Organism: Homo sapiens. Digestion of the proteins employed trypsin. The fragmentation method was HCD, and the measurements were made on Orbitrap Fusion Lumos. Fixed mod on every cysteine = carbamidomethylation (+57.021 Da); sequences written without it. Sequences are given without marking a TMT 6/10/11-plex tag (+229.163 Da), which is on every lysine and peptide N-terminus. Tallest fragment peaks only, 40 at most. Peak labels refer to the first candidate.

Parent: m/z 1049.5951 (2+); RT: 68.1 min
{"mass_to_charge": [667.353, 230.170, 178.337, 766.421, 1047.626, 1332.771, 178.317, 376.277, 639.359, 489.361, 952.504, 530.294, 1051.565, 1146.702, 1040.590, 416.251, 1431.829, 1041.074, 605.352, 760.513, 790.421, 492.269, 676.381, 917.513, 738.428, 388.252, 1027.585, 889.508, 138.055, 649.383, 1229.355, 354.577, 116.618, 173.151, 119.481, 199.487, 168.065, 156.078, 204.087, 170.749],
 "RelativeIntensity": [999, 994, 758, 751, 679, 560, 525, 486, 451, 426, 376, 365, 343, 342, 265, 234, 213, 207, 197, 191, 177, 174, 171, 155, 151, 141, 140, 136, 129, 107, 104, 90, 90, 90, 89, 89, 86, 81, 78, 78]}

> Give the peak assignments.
{"b3": 667.353, "whole tag": 230.170, "b4": 766.421, "y8": 1047.626, "y10": 1332.771, "y1": 376.277, "a3": 639.359, "y2": 489.361, "b5": 952.504, "b2": 530.294, "b6": 1051.565, "y9": 1146.702, "parent-H2O 2+": 1040.590, "b1": 416.251, "parent-NH3 2+": 1041.074, "y5": 760.513, "a4": 738.428, "a1": 388.252}

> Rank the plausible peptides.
{"WNHVWVGTETGILK": "99%"}

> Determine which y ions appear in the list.
y1, y2, y5, y8, y9 and y10.

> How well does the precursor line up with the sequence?
Referenced to the computed m/z of 1049.5961, the error is -1.0 ppm.